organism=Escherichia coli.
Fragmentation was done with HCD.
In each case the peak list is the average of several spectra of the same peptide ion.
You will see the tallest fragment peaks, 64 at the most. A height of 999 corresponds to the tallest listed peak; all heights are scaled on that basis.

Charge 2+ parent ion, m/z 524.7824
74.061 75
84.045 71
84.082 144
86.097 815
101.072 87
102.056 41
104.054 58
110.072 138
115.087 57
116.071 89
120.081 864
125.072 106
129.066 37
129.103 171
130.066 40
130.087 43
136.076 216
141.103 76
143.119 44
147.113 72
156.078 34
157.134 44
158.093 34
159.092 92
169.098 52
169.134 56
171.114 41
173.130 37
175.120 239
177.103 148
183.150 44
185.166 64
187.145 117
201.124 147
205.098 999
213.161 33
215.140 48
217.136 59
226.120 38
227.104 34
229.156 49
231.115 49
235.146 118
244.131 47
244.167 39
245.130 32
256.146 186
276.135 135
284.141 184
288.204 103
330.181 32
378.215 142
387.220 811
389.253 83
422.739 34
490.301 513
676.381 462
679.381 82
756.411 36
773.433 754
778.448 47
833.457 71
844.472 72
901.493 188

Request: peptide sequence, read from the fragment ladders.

The precursor sits at m/z 524.7824 with charge 2+, so the neutral mass is 1047.550 Da.

y ions, from the C-terminus, starting at water plus a proton (19.018):
y1 175.120: +156.102 = R
y2 288.204: +113.084 = L/I
y3 389.253: +101.049 = T
y4 490.301: +101.048 = T
y5 676.381: +186.080 = W
y6 773.433: +97.052 = P
y7 844.472: +71.039 = A
y8 901.493: +57.021 = G
Spacing between the final y ion and MH+: 147.06 = F

b ions, from the N-terminus, starting at a proton (1.007):
b2 205.098: +204.091 = perhaps F + G (order unknown)
b3 276.135: +71.037 = A

Matched to FGAPWTTLR, 1047.550 Da calc. Telling L from I takes more than these masses.

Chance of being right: 99%
Fragment annotation:
74.061 imm(T)
86.097 imm(L/I)
101.072 int(GA-CO)
120.081 imm(F)
129.066 int(GA)
141.103 int(AP-CO)
158.093 y1-NH3
159.092 imm(W)
169.098 int(AP)
175.120 y1
177.103 a2
187.145 int(TL-CO)
205.098 b2
215.140 int(TL)
226.120 int(GAP)
256.146 int(PW-CO)
276.135 b3
284.141 int(PW)
288.204 y2
330.181 y5-NH3²⁺
378.215 y6-H2O²⁺
387.220 y6²⁺
389.253 y3
422.739 y7²⁺
490.301 y4
676.381 y5
756.411 y6-NH3
773.433 y6
844.472 y7
901.493 y8